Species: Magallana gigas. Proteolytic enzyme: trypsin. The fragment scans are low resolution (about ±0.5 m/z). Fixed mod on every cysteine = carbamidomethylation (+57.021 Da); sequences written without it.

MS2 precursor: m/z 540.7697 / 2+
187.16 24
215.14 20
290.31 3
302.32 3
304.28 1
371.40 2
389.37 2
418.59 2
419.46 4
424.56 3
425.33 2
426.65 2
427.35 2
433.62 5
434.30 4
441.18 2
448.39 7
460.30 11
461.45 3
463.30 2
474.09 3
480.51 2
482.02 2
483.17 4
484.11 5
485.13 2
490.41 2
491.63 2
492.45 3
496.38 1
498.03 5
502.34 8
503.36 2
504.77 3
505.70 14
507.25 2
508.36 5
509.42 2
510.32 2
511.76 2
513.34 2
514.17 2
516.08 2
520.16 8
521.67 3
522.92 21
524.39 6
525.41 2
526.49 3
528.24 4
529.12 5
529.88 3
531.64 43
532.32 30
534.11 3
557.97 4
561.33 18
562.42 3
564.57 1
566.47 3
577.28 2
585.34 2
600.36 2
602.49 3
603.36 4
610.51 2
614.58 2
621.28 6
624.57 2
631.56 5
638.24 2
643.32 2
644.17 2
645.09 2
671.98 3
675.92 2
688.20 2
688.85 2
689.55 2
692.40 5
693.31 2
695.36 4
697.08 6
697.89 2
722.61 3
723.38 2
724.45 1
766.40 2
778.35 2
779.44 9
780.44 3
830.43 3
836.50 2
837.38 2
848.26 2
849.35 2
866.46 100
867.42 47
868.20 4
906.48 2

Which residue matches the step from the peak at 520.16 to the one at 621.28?
Spacing 101.12 -> threonine (T), residue mass 101.05.

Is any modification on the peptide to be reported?
No, none.

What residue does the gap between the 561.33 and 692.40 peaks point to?
Observed difference: 131.07. Matching residue: methionine (M). Residue mass: 131.04.

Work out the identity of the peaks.
* 290.31 = y2 +DR
* 460.30 = y4 +GL
* 561.33 = y5 +T
* 692.40 = y6 +M
* 779.44 = y7 +S
* 866.46 = y8 +S
* 215.14 = b2 +TI
* 302.32 = b3 +S
* 520.16 = b5 +SM
* 621.28 = b6 +T
* 502.34 = b5-H2O
* 603.36 = b6-H2O
* 187.16 = a2
* 531.64 = precursor-H2O++
* 461.45 = y4 M+1
* 503.36 = b5-H2O M+1
* 562.42 = y5 M+1
* 693.31 = y6 M+1
* 780.44 = y7 M+1
* 867.42 = y8 M+1

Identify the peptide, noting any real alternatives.
1. TISSMTGLDR (0.99)

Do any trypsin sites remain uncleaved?
It has none.

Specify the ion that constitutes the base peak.
m/z 866.46, ion y8, the last 8 residues (SSMTGLDR), charge 1+.